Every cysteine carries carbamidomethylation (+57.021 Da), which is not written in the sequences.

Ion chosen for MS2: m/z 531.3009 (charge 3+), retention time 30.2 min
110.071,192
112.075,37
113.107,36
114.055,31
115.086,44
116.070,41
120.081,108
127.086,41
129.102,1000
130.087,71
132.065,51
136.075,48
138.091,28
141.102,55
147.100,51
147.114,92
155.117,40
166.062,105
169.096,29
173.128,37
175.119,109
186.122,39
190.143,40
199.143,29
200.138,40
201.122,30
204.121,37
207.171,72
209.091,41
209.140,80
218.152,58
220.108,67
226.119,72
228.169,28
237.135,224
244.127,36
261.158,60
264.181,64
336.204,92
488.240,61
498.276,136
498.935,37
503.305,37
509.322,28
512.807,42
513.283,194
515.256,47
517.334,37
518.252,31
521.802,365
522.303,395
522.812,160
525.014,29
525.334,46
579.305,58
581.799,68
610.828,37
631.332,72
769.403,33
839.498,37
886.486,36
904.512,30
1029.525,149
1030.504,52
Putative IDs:
  VHVVKPGDTVNDIAK | 0.99
Modified residues: none
Elemental formula: C70H118N20O22
Calculated monoisotopic mass: 1590.8730 Da
Intensity explained: 42%
Bond coverage: 8 of 14
Protein: Immunoglobulin G-binding protein A (spa, P38507)
Taxon: Staphylococcus aureus
Observed mass: 1590.881 Da
Order not shown by the fragments: P6-D12
Fragment annotation: {"110.071": "imm H", "129.102": "y1-H2O", "130.087": "y1-NH3", "147.114": "y1", "200.138": "y2-H2O", "201.122": "y2-NH3", "209.140": "a2", "218.152": "y2", "237.135": "b2", "336.204": "b3", "498.276": "y14 3+", "515.256": "y10 2+", "579.305": "y11 2+", "631.332": "b12 2+", "1029.525": "y10"}

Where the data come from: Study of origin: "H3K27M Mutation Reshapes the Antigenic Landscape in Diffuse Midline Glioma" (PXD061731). Source species: Homo sapiens. Sample conditions: strain: BT245; material: cells; genotype: H3K27M knockout (mutant H3F3A allele disrupted); health: diffuse midline glioma, H3K27-altered; treatment: untreated; medium: tumour stem medium; extract: HLA class I immunoprecipitation (W6/32). Digestion enzyme: none used. Instrument: Orbitrap Exploris 480; fragmentation: HCD.